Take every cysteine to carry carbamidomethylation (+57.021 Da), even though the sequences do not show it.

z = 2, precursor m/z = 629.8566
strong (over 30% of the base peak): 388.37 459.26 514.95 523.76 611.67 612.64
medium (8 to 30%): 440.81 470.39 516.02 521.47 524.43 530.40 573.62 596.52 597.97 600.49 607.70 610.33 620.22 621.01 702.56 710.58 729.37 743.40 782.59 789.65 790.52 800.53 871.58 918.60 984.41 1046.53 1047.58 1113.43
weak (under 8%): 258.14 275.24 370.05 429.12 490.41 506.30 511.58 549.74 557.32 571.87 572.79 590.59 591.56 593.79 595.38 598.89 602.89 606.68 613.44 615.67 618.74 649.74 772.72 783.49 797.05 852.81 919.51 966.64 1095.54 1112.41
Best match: LVQESATAALQK
Confidence: secure
Chemical formula: C54H95N15O19
Calculated mass: 1257.6929 Da
Explained intensity: 56%
Backbone bonds with an ion: 9 of 11
Source protein: Importin 1 (Tb09.211.4360, Q38D75)
Residues: 525-536
Species: Trypanosoma brucei
Measured neutral mass: 1257.699 Da
Residues the ladder does not order: A6-T7, Q11-K12
Peak annotations: 275.24 -> y2; 388.37 -> y3; 459.26 -> y4; 470.39 -> b4; 514.95 -> y10-H2O 2+; 523.76 -> y10 2+; 530.40 -> y5; 557.32 -> b5; 573.62 -> y11 2+; 610.33 -> b6-H2O; 621.01 -> prec-H2O 2+; 702.56 -> y7; 729.37 -> b7; 782.59 -> b8-H2O; 789.65 -> y8; 790.52 -> y8 13C; 800.53 -> b8; 871.58 -> b9; 918.60 -> y9; 919.51 -> y9 13C; 966.64 -> b10-H2O; 1046.53 -> y10; 1047.58 -> y10 13C

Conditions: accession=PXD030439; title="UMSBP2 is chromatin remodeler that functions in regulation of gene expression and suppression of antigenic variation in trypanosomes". Sample from Trypanosoma brucei. Sample details: material: cell lysate; treatment: affinity pull-down with TbUMSBP2 bait; extract: high-salt eluate, SDS-PAGE gel band, tryptic digest. Peptides were produced with trypsin as the protease. Acquired on LTQ Orbitrap with CID. Low-resolution MS/MS; allow 0.5 m/z on fragment masses.